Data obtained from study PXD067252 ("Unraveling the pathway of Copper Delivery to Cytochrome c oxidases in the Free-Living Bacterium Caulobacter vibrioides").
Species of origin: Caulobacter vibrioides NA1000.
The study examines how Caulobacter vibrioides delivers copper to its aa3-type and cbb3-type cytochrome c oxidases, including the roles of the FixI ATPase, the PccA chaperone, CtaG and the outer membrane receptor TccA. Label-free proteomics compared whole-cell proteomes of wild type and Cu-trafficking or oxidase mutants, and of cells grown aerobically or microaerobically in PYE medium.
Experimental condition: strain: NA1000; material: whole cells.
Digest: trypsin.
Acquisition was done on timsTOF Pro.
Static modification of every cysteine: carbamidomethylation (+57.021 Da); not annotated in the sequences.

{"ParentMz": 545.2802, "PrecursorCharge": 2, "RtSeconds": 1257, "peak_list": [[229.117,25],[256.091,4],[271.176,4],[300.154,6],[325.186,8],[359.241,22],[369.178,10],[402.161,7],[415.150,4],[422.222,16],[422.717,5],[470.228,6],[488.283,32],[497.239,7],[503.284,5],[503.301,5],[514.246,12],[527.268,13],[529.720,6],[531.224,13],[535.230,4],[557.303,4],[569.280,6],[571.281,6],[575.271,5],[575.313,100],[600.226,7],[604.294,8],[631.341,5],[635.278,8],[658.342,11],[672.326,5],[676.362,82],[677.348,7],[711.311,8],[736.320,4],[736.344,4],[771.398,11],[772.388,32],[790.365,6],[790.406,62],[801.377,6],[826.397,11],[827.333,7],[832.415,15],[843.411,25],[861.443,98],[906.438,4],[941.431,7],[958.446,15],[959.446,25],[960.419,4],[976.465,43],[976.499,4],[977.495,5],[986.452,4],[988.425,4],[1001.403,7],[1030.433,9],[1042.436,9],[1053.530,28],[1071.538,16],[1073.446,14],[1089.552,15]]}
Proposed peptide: LDANTSEAIR, 0.99
Theoretical neutral mass: 1088.5462 Da | Source protein: Conserved hypothetical membrane protein (CCNA_01724, A0A0H3C8N5) | Taxon: Caulobacter vibrioides | Neutral mass: 1088.546 Da | Cleavage: one end was not made by the enzyme | Order not fixed by the main ion series: A8-R10
Ion assignments: 229.117 b2, 271.176 y2-NH3, 300.154 b3, 359.241 y3, 402.161 int DANT, 422.222 y8-H2O²⁺, 422.717 y8-NH3²⁺, 488.283 y4, 497.239 b5-H2O, 557.303 y5-H2O, 575.313 y5, 676.362 y6, 772.388 y7-H2O, 790.406 y7, 861.443 y8, 959.446 y9-NH3, 976.465 y9, 1089.552 precursor